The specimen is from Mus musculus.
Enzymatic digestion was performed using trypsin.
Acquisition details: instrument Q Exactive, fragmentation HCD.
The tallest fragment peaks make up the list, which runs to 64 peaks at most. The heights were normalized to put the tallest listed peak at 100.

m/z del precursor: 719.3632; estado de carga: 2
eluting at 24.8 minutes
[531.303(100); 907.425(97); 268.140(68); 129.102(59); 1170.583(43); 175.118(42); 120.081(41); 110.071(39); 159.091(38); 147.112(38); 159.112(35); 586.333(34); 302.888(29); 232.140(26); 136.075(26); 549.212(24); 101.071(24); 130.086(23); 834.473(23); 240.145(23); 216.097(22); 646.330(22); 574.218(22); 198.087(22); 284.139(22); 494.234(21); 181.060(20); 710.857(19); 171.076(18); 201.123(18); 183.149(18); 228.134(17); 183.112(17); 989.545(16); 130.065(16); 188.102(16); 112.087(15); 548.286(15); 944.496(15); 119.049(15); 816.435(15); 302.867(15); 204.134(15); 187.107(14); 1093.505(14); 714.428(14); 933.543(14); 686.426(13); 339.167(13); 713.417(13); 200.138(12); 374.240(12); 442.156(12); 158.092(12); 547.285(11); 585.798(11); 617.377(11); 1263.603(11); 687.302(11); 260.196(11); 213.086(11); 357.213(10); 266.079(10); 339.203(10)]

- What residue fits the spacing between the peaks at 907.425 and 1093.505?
  The residue matching the gap of 186.080 is tryptophan (W), residue mass 186.079.

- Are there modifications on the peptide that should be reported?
  Affirmative: cyclisation to pyroglutamate on the N-terminus.

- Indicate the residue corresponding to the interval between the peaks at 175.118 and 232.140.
  The gap comes to 57.022. The residue that fits is glycine (G), residue mass 57.021.

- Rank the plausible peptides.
  [-17.0265]-QRPEQGLDWIGR 0.99

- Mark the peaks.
  101.07 -> imm(Q) | 112.09 -> imm(R-NH3) | 158.09 -> y1-NH3 | 159.09 -> imm(W) | 175.12 -> y1 | 232.14 -> y2 | 240.15 -> a2 | 268.14 -> b2 | 494.23 -> b4 | 531.30 -> y4 | 585.80 -> y10^2+ | 646.33 -> y5 | 710.86 -> parent-NH3^2+ | 816.44 -> y7 | 907.43 -> b8 | 944.50 -> y8 | 1093.51 -> b9 | 1170.58 -> y10 | 1263.60 -> b11

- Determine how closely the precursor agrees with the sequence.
  Since the calculated m/z is 719.3653, the error works out to -2.9 ppm.

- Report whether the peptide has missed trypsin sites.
  No missed cleavages.

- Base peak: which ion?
  m/z 531.303 corresponds to y4, i.e. the last 4 residues (WIGR), charge 1+.

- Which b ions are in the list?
  b2, b4, b8, b9 and b11.